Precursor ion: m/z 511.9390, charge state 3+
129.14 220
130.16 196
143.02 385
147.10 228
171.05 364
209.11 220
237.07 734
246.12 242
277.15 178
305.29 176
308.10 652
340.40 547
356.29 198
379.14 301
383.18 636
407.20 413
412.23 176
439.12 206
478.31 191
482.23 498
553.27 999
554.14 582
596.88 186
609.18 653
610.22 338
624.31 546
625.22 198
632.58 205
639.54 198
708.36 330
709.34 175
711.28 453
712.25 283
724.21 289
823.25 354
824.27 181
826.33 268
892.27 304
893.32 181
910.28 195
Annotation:
147.10	y1 +K
246.12	y2 +V
383.18	y3 +H
482.23	y4 +V
553.27	y5 +A
277.15	y5^2
624.31	y6 +A
711.28	y7 +S
356.29	y7^2
826.33	y8 +D
632.58	y12^2
171.05	b2 +VA
407.20	b4 +VH
609.18	b6 +SD
305.29	b6^2
708.36	b7 +V
823.25	b8 +D
412.23	b8^2
910.28	b9 +S
143.02	a2
610.22	b6 iso1
625.22	y6 iso1
709.34	b7 iso1
824.27	b8 iso1
Candidate peptides:
1) VAVHSDVDSAAVHVK, 99%
Chemical formula: C66H108N20O22
Theoretical neutral mass: 1532.7947 Da
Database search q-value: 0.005
Protein: Propionyl-CoA carboxylase alpha chain, mitochondrial (pcca.L, A0A1L8HH71)
Residues: 86-100
Protein's organism: Xenopus laevis
Termini: one end was not made by the enzyme

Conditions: The sample originates from Xenopus laevis. Experimental condition: material: egg extract; extract: biotinylated H3.3 N-terminal tail peptide pull-down, streptavidin beads. Proteins were proteolysed with trypsin. These are HCD spectra acquired on Orbitrap Fusion. Expect fragment mass errors of up to 0.5 m/z.